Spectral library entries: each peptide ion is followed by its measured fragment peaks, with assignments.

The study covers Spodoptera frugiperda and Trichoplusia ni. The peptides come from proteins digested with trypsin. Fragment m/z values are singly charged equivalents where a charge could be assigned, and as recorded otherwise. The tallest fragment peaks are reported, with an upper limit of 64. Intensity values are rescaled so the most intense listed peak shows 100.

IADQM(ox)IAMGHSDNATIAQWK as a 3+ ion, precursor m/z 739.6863
* 129.102 <4%> [y1-18]
* 147.113 <4%> [y1]
* 147.422 <4%>
* 157.134 <23%> [a2]
* 159.092 <16%> [W immonium]
* 185.129 <20%> [b2]
* 195.088 <4%>
* 209.092 <4%>
* 240.097 <5%>
* 244.093 <5%>
* 258.112 <16%>
* 272.141 <4%>
* 272.172 <100%>
* 281.052 <5%>
* 299.062 <14%>
* 300.157 <4%> [b3]
* 315.132 <6%> [internal ADQ]
* 333.191 <26%> [y2]
* 359.028 <10%>
* 391.127 <10%> [internal DQM(ox)]
* 393.141 <13%>
* 405.182 <10%>
* 411.151 <6%>
* 415.035 <4%>
* 423.188 <4%>
* 443.246 <4%>
* 444.226 <4%> [y3-17]
* 462.168 <3%> [internal ADQM(ox)]
* 464.215 <6%>
* 492.213 <3%>
* 510.227 <4%>
* 532.289 <18%> [y4]
* 537.308 <3%>
* 543.292 <10%>
* 575.252 <4%> [b5]
* 617.325 <5%>
* 636.314 <6%>
* 638.275 <3%>
* 658.317 <10%>
* 729.837 <4%> [y13^2+]
* 730.396 <4%>
* 746.425 <5%> [y6]
* 771.390 <10%>
* 772.404 <3%>
* 813.385 <3%> [y15-17^2+]
* 822.403 <4%>
* 843.493 <14%>
* 863.930 <4%>
* 895.933 <4%>
* 900.448 <4%>
* 954.524 <10%>
* 957.462 <46%>
* 959.458 <5%> [y17^2+]
* 971.563 <9%>
* 1017.458 <4%>
* 1020.979 <3%>
* 1056.534 <15%>
* 1133.556 <24%> [y10]
* 1271.616 <4%>
* 1327.649 <13%> [y12]
* 1329.603 <4%>
* 1458.685 <11%> [y13]
* 1529.713 <30%> [y14]
* 1917.504 <3%>
Estimated confidence: 0.99